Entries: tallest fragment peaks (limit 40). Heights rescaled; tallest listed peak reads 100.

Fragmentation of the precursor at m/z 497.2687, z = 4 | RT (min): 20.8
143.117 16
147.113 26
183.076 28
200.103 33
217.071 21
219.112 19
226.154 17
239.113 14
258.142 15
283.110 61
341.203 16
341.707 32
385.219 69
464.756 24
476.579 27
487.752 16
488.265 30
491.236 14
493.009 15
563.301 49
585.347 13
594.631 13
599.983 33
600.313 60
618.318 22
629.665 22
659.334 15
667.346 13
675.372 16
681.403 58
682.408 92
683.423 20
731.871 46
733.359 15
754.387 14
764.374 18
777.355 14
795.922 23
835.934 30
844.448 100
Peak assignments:
147.113 → y1 +K
667.346 → y10^2
731.871 → y11^2 +E
795.922 → y12^2 +K
844.448 → y13^2 +P
563.301 → y13^3
629.665 → y15^3 +AQ
258.142 → y2-NH3
385.219 → y3-H2O
835.934 → y13-NH3^2
143.117 → a2
493.009 → precursor-NH3^4
Assignment: VAQPKEVYRQQQQQQK (90%)
Mods: none
Intensity explained: 36%
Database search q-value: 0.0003
Precursor neutral mass: 1985.046 Da

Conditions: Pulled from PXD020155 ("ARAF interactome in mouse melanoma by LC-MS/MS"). Source organism: Mus musculus. The study asks which proteins bind ARAF in NRAS-mutated mouse melanoma cells. Endogenous ARAF was immunoprecipitated from ARAF-only cells (BRAF and CRAF double knockout, 5 replicates) and from control cells with shRNA knockdown of ARAF (4 replicates). The immune complexes were compared by label-free quantitative LC-MS/MS. Experimental condition: strain: NRAS-mutated mouse melanoma cells; material: cultured melanoma cells; medium: HAM F-12 with 10% fetal bovine serum; extract: anti-ARAF immunoprecipitation, on-bead tryptic digest. The proteins had been digested by trypsin. Which instrument and fragmentation? Q Exactive HF-X and HCD.